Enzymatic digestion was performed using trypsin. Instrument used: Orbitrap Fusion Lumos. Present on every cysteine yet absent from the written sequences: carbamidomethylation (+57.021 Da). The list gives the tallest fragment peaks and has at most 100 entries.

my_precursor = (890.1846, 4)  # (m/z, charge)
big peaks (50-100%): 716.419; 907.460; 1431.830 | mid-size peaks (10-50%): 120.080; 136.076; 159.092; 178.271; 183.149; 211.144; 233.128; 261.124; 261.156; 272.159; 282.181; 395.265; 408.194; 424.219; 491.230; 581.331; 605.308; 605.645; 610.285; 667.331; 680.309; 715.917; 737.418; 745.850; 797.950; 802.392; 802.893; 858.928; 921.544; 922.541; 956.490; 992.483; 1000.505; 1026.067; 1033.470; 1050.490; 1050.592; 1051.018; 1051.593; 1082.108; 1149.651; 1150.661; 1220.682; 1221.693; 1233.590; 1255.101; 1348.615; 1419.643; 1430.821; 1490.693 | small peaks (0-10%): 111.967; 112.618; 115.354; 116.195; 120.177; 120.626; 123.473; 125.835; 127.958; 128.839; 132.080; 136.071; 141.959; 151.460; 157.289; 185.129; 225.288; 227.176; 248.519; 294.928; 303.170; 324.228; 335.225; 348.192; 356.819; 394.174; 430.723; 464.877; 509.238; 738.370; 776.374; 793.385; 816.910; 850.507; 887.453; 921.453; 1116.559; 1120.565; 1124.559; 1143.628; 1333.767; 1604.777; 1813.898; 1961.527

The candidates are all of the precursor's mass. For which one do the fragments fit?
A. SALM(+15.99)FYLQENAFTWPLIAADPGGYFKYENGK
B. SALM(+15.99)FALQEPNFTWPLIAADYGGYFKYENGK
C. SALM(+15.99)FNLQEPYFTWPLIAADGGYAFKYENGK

C

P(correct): 0.99
Marked peaks:
* 610.29 = y(5)
* 738.37 = y(6)
* 956.49 = y(8)
* 1233.59 = y(11)
* 1348.62 = y(12)
* 1419.64 = y(13)
* 1490.69 = y(14)
* 745.85 = y(14)²⁺
* 802.39 = y(15)²⁺
* 858.93 = y(16)²⁺
* 1813.90 = y(17)
* 907.46 = y(17)²⁺
* 605.31 = y(17)³⁺
* 1000.51 = y(18)²⁺
* 667.33 = y(18)³⁺
* 1051.02 = y(19)²⁺
* 1124.56 = y(20)²⁺
* 272.16 = b(3)
* 680.31 = b(6)
* 793.39 = b(7)
* 921.45 = b(8)
* 1050.49 = b(9)
* 776.37 = b(7)-NH3
* 1033.47 = b(9)-NH3
* 324.23 = int PLI
* 395.27 = int PLIA
* 408.19 = int LM(+15.99)F
* 509.24 = int PYFT
* 581.33 = int PLIAAD
* 120.08 = immonium F
* 136.08 = immonium Y
* 159.09 = immonium W
* 605.65 = y(17)³⁺ 13C
* 802.89 = y(15)²⁺ 13C